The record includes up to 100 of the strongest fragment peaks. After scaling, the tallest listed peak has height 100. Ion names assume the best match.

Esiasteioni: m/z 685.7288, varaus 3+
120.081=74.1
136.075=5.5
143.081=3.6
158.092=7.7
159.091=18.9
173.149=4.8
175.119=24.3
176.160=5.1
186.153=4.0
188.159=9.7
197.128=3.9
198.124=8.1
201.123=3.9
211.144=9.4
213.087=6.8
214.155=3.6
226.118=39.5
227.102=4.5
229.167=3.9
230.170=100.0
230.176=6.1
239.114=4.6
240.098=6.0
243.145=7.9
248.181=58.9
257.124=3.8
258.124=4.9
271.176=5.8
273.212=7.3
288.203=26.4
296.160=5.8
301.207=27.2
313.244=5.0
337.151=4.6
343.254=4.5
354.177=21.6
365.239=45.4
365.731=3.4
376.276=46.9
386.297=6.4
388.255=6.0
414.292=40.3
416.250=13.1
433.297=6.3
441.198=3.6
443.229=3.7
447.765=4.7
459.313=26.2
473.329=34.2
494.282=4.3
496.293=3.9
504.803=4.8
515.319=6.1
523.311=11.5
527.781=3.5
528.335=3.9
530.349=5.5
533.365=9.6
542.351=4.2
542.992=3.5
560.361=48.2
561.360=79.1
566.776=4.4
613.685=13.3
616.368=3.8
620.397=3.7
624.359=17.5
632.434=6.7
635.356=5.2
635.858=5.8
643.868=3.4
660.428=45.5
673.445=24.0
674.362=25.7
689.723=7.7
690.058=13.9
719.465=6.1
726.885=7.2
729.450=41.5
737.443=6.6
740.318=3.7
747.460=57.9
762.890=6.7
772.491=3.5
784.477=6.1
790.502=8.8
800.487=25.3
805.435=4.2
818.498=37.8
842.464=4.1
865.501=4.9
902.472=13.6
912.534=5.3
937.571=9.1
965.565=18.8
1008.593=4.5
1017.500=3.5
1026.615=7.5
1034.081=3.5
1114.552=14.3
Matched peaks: 120.081 immonium F, 230.170 whole tag, 273.212 a1, 301.207 b1, 354.177 int(PQQ), 376.276 y1, 386.297 a2, 414.292 b2, 459.313 y2-CH4SO, 523.311 y2, 533.365 a3, 560.361 y3-CH4SO, 561.360 b3, 624.359 y3, 632.434 a4, 660.428 b4, 673.445 y4-CH4SO, 719.465 a5, 729.450 b5-H2O, 737.443 y4, 747.460 b5, 790.502 a6, 800.487 b6-H2O, 818.498 b6, 865.501 y5, 937.571 a7, 965.565 b7, 1026.615 y7-CH4SO
Interpretation: [+229.1629]-ALFVSAFPQQLTM[+15.9949]K[+229.1629], 99%
Calculated mass: 2054.1640 Da
Matched intensity: 56%
Backbone bonds with an ion: 12 of 13
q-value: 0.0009
Precursor neutral mass: 2054.165 Da
Residues whose order the peaks leave open: P8-Q9

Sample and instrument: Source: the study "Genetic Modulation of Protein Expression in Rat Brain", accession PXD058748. Sample organism: Rattus norvegicus. Brain proteomes of two parental rat strains and 29 HXB/BXH recombinant inbred strains were profiled by TMT-based proteomics to map genetic regulation of protein expression. Runs are fractions of pooled TMT-labelled samples, so individual strains are mixed within each run. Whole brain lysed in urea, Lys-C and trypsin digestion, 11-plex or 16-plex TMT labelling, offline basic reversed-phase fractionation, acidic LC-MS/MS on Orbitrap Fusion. enzyme=trypsin. The measurements used Orbitrap Fusion as the mass spectrometer and HCD for fragmentation.